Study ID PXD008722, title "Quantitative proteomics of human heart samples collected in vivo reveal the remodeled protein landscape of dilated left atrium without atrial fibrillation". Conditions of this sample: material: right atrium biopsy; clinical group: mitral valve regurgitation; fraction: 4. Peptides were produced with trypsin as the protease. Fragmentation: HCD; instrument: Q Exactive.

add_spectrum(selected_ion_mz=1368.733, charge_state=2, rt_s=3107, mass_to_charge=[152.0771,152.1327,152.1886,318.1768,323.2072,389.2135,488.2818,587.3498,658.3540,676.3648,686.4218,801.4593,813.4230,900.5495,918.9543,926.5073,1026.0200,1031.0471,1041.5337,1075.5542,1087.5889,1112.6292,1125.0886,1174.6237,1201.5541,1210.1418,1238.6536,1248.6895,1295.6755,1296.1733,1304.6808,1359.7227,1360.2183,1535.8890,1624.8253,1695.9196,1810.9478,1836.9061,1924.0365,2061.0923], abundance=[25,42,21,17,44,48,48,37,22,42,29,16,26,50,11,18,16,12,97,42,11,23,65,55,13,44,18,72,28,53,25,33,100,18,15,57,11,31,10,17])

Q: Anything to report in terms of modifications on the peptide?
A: Yes, it bears cyclisation to pyroglutamate on the N-terminus and carbamidomethylation on C10.

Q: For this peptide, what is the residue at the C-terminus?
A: The residue is lysine (K).

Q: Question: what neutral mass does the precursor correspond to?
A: 2735.451 Da [(m/z − 1.00728) × 2].

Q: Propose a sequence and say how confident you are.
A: [Gln->pyro-Glu]-QEPPKIHLDC[Carbamidomethyl]PGRIPDTIVVVAGNK
Confidence in the match: firm

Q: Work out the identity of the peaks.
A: y3 (318.1768); y4 (389.2135); y5 (488.2818); y6 (587.3498); y7 (686.4218); y9 (900.5495); y11 (1112.6292); y15 (1535.8890); y16 (1695.9196); y17 (1810.9478); y18 (1924.0365); y19 (2061.0923); y19 2+ (1031.0471); y20 2+ (1087.5889); y23 2+ (1248.6895); b6 (676.3648); b7 (813.4230); b8 (926.5073); b9 (1041.5337); b10 (1201.5541); b14 (1624.8253); b16 (1836.9061); b16 2+ (918.9543); b18 2+ (1026.0200); b19 2+ (1075.5542); b20 2+ (1125.0886); b21 2+ (1174.6237); b22 2+ (1210.1418); b23 2+ (1238.6536); b24 2+ (1295.6755); b6-H2O (658.3540); parent-H2O 2+ (1359.7227); parent-NH3 2+ (1360.2183); internal-PPK (323.2072); b24 2+ iso1 (1296.1733)

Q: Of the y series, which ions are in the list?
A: y3, y4, y5, y6, y7, y9, y11, y15, y16, y17, y18, y19, y20 and y23.

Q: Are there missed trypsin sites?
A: It contains 2, located after K5 and R13.

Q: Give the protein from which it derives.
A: Myosin-binding protein C, cardiac-type (MYBPC3, Q14896), residues 642 to 666.

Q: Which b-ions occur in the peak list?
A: b6, b7, b8, b9, b10, b14, b16, b18, b19, b20, b21, b22, b23 and b24.